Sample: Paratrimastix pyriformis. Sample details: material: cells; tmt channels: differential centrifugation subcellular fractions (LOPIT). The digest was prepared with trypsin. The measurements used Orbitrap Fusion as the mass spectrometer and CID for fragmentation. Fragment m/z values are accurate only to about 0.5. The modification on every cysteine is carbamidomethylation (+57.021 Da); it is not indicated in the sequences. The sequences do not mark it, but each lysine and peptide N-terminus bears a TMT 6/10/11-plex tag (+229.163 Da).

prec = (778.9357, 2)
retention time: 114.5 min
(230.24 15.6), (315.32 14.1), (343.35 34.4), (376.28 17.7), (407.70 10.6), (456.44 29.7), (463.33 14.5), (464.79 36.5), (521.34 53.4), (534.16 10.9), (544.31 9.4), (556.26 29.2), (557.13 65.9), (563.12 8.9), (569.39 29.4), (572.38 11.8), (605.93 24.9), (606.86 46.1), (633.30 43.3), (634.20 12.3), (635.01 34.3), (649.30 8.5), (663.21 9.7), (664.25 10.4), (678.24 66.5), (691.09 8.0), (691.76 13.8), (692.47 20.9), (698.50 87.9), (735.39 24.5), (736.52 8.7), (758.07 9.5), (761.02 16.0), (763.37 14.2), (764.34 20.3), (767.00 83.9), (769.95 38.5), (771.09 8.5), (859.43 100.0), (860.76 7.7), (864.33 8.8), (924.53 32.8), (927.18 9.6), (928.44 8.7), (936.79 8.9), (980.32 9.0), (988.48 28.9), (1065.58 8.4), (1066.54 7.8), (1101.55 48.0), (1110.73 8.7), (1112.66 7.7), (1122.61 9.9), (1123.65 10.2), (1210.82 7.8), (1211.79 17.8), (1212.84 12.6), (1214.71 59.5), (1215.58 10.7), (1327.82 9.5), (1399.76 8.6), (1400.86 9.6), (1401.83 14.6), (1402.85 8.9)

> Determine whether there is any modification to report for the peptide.
No reportable modification.

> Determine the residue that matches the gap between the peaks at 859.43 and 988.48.
Gap of 129.05 observed, consistent with residue mass 129.04 for glutamate (E).

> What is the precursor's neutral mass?
Taking the proton mass 1.00728 off the m/z and then multiplying by 2 gives 1555.857 Da.

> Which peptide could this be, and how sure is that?
IILEPEWSQGR
Chance of being right: 99%

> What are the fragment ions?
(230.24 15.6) n/a, (315.32 14.1) a1, (343.35 34.4) b1, (376.28 17.7) n/a, (407.70 10.6) n/a, (456.44 29.7) b2, (463.33 14.5) n/a, (464.79 36.5) n/a, (521.34 53.4) n/a, (534.16 10.9) n/a, (544.31 9.4) n/a, (556.26 29.2) n/a, (557.13 65.9) n/a, (563.12 8.9) n/a, (569.39 29.4) b3, (572.38 11.8) n/a, (605.93 24.9) n/a, (606.86 46.1) n/a, (633.30 43.3) y5, (634.20 12.3) y5 isotope, (635.01 34.3) n/a, (649.30 8.5) n/a, (663.21 9.7) n/a, (664.25 10.4) n/a, (678.24 66.5) n/a, (691.09 8.0) n/a, (691.76 13.8) n/a, (692.47 20.9) n/a, (698.50 87.9) b4, (735.39 24.5) n/a, (736.52 8.7) n/a, (758.07 9.5) n/a, (761.02 16.0) n/a, (763.37 14.2) n/a, (764.34 20.3) n/a, (767.00 83.9) n/a, (769.95 38.5) precursor-H2O^2, (771.09 8.5) n/a, (859.43 100.0) y7, (860.76 7.7) n/a, (864.33 8.8) n/a, (924.53 32.8) b6, (927.18 9.6) n/a, (928.44 8.7) n/a, (936.79 8.9) n/a, (980.32 9.0) n/a, (988.48 28.9) y8, (1065.58 8.4) n/a, (1066.54 7.8) n/a, (1101.55 48.0) y9, (1110.73 8.7) b7, (1112.66 7.7) n/a, (1122.61 9.9) n/a, (1123.65 10.2) n/a, (1210.82 7.8) n/a, (1211.79 17.8) n/a, (1212.84 12.6) n/a, (1214.71 59.5) y10, (1215.58 10.7) y10 isotope, (1327.82 9.5) n/a, (1399.76 8.6) n/a, (1400.86 9.6) n/a, (1401.83 14.6) n/a, (1402.85 8.9) n/a

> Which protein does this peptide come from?
EF-hand domain-containing protein (PAPYR_5839, A0ABQ8UKG3), residues 428 to 438.